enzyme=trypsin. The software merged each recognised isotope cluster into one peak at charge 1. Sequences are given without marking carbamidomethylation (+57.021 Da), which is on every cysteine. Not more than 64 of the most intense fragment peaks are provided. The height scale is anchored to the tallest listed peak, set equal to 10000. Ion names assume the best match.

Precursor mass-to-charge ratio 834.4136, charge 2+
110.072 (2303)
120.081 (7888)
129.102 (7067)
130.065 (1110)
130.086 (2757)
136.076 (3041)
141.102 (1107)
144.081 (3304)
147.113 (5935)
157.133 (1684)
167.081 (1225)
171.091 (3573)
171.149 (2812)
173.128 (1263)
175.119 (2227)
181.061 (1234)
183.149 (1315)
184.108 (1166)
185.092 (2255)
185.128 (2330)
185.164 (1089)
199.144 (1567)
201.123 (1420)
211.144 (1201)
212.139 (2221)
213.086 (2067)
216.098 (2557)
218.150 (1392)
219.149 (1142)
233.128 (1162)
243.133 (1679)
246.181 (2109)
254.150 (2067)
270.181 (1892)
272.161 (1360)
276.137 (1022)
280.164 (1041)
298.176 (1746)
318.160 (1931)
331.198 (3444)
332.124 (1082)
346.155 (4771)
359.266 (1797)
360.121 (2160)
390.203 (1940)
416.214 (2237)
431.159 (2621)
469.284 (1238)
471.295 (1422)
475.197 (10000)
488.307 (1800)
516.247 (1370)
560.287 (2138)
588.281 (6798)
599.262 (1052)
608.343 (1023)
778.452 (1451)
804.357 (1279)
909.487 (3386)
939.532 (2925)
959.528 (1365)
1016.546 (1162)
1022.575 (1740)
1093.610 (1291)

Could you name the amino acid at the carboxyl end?
It is lysine (K).

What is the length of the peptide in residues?
The peptide is 15 residues long.

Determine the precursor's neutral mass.
In daltons, 1666.813, from (m/z − 1.00728) × 2.

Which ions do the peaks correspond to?
y(1) = 147.113, y(2) = 246.181, y(5) = 608.343, y(7) = 778.452, y(8) = 909.487, y(9) = 1022.575, y(10) = 1093.610, b(2) = 216.098, y(1)-H2O = 129.102, y(1)-NH3 = 130.086, int. PDM[Oxidation] = 360.121, int. PDM[Oxidation]A = 431.159, imm(F) = 120.081

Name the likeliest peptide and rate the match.
SQPDM[Oxidation]AIMAVNTFVK
Estimated probability: 99%

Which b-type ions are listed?
b2.

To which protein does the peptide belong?
AP complex subunit beta (LOC118274629, A0A9R0DTC6, Spodoptera frugiperda), residues 79 to 93; it is shared, with other genes numbering 2.